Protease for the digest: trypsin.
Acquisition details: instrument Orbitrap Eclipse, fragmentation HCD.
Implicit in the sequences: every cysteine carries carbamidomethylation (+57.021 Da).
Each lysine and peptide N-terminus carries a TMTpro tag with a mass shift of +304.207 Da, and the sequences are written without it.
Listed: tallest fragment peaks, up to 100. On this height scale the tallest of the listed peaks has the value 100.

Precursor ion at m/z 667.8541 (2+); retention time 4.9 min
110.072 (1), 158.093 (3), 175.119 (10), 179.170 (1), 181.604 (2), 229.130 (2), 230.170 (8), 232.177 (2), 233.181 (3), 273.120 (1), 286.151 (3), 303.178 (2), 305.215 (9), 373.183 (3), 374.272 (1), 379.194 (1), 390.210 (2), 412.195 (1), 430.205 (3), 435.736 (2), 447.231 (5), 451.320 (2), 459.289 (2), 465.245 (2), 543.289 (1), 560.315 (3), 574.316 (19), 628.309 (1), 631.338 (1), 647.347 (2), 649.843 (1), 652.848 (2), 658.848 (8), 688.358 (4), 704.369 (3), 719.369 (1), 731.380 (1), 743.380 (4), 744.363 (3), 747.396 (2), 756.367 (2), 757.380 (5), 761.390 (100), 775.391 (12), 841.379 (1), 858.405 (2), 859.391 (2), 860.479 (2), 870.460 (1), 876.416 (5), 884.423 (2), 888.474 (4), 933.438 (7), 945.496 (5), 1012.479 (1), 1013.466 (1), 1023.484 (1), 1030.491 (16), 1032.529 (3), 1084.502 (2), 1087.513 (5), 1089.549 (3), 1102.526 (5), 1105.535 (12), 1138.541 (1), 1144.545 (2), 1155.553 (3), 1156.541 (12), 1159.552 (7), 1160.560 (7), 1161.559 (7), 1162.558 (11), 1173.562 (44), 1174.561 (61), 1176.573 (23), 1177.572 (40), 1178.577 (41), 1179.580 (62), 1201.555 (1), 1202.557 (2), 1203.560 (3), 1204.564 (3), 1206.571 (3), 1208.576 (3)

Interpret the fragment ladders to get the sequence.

The precursor, m/z 667.8541 with charge state 2+, has neutral mass 1333.694 Da.

y fragments, read from the C-terminus, starting with one water and one proton (19.018):
y1 175.119: +156.101 = R
y ion 303.178: +128.059 = tentatively Q, or A + G, order unknown
y ion 390.210: +87.032 = S
y ion 447.231: +57.021 = G
y ion 560.315: +113.084 = L/I
y ion 647.347: +87.032 = S
y ion 704.369: +57.022 = G
y ion 761.390: +57.021 = G
y ion 876.416: +115.026 = D
y ion 933.438: +57.022 = G
Remaining mass between the last y ion and MH+: 401.26 = P with the terminal +304.21

Starting from a proton (1.007), the b series reads from the N-terminus:
b2 459.289: +458.282 = tentatively G + P, after taking off the terminal +304.21, order unknown
b3 574.316: +115.027 = D
b4 631.338: +57.022 = G
b5 688.358: +57.020 = G
b6 775.391: +87.033 = S
b7 888.474: +113.083 = L/I
b8 945.496: +57.022 = G
b9 1032.529: +87.033 = S
b10 1089.549: +57.020 = G
Subtract the last b ion from the whole peptide (MH+, less water): 227.14 = tentatively A + R, or L/I + N, or Q + V, order unknown

The complement of y 175.119 lies 71.04 from b 1089.549: A

So the match is PGDGGSLGSGAR, and its mass works out to 1333.691 Da. The steps do not tell L from I, so the letters chosen there are not shown by the ladders.

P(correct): 99%
Assignments:
- y9, 761.390
- b3, 574.316
- b6, 775.391
- y1, 175.119
- cleaved tag, 305.215
- parent-H2O^2+, 658.848
- y11, 933.438
- y5, 447.231
- y10, 876.416
- b6-H2O, 757.380
- b8, 945.496
- b7, 888.474
- b5, 688.358
- y9-H2O, 743.380
- y5-NH3, 430.205
- y3-NH3, 286.151
- y1-NH3, 158.093
- y8, 704.369
- y6, 560.315
- b10, 1089.549
- y9-NH3, 744.363
- y4-NH3, 373.183
- b9, 1032.529
- y7, 647.347
- b2, 459.289
- a7, 860.479
- y10-H2O, 858.405
- a6, 747.396
- y4, 390.210
- y10-NH3, 859.391
- y3, 303.178
- y2-NH3, 229.130
- y6-NH3, 543.289
- b4, 631.338
- int. GSGA, 273.120
- b7-H2O, 870.460
- a1, 374.272